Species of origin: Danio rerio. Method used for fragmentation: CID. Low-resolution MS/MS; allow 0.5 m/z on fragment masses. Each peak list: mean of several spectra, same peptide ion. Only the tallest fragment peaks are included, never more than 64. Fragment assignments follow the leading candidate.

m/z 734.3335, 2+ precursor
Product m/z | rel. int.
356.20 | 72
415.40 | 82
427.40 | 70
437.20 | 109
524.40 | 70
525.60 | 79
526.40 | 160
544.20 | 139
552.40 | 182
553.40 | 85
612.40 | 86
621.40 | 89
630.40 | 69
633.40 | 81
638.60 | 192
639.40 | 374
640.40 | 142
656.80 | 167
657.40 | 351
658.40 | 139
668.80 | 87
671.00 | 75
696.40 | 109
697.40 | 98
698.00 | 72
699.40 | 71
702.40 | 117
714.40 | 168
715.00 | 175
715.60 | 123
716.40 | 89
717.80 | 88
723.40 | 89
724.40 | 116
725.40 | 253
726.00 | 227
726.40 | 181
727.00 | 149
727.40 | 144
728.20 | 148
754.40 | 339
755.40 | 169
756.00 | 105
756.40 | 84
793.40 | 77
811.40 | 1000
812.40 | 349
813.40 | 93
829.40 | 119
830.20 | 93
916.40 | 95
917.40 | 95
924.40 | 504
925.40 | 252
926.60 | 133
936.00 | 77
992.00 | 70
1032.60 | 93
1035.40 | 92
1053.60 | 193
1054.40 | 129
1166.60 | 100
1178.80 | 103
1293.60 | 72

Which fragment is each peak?
m/z 415.40: b4
m/z 437.20: y3
m/z 526.40: b5-H2O
m/z 544.20: b5
m/z 552.40: y4
m/z 553.40: y4 isotope
m/z 621.40: y5-H2O
m/z 633.40: y11++
m/z 639.40: y5
m/z 640.40: y5 isotope
m/z 657.40: b6
m/z 658.40: b6 isotope
m/z 696.40: b7-H2O
m/z 714.40: b7
m/z 725.40: precursor-H2O++
m/z 754.40: y6
m/z 755.40: y6 isotope
m/z 793.40: y7-H2O
m/z 811.40: y7
m/z 812.40: y7 isotope
m/z 829.40: b8
m/z 916.40: b9
m/z 924.40: y8
m/z 925.40: y8 isotope
m/z 1053.60: y9
m/z 1054.40: y9 isotope
m/z 1166.60: y10
m/z 1293.60: b12

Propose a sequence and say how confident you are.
{"SDVLELGDSDFDR": "99%"}

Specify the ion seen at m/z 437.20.
m/z 437.20 = y3; the last 3 residues (FDR), charge 1+.

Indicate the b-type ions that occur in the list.
b4, b5, b6, b7, b8, b9 and b12.

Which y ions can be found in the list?
y3, y4, y5, y6, y7, y8, y9, y10 and y11.